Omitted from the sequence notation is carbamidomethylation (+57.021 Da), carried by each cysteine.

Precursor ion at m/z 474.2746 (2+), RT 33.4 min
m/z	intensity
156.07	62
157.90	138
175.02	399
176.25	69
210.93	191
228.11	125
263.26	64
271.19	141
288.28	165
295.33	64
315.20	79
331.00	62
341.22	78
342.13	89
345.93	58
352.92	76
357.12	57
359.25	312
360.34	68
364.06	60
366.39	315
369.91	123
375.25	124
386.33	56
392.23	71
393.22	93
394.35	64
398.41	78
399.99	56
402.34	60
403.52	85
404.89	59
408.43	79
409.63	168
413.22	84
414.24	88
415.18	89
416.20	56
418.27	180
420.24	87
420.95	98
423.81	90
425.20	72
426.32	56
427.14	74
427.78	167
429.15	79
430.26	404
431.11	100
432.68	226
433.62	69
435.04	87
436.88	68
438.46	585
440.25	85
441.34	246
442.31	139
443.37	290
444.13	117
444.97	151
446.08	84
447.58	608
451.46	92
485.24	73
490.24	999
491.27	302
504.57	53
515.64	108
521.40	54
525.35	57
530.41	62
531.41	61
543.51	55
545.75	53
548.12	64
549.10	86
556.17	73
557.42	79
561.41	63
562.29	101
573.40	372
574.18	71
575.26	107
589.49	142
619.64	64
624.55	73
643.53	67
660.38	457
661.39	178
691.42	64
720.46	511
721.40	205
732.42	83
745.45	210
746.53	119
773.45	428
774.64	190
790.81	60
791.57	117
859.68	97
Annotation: 175.02 is y(1) | 288.28 is y(2) | 359.25 is y(3) | 573.40 is y(5) | 720.46 is y(6) | 228.11 is b(2) | 375.25 is b(3) | 490.24 is b(4) | 660.38 is b(6) | 773.45 is b(7) | 271.19 is y(2)-NH3 | 341.22 is y(3)-H2O | 441.34 is y(4)-NH3 | 360.34 is y(3) 13C | 491.27 is b(4) 13C | 661.39 is b(6) 13C | 721.40 is y(6) 13C | 774.64 is b(7) 13C
Leading candidate: ARFDVALR
Confidence: 0.98
Elemental formula: C42H70N14O11
Explained intensity: 37%
Backbone bonds with an ion: 6 of 7
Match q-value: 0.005
Source protein: Long intergenic non-protein coding RNA 954 (LINC00954, A0A8V0XAA5)
Residues: 572-579
Species: Gallus gallus
Measured neutral mass: 946.535 Da
Residues the ladder does not order: A1-R2

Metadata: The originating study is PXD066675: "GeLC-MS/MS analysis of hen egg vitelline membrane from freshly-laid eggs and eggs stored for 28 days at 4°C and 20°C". The sample is from Gallus gallus. Sample conditions: strain: Lohmann Tradition laying hens; material: egg vitelline membrane; time: 28 days storage; treatment: storage at 20 °C. Digestion of the proteins employed trypsin. Source instrument: LTQ Orbitrap Velos. Fragments were measured at unit resolution, so match them within 0.5 m/z.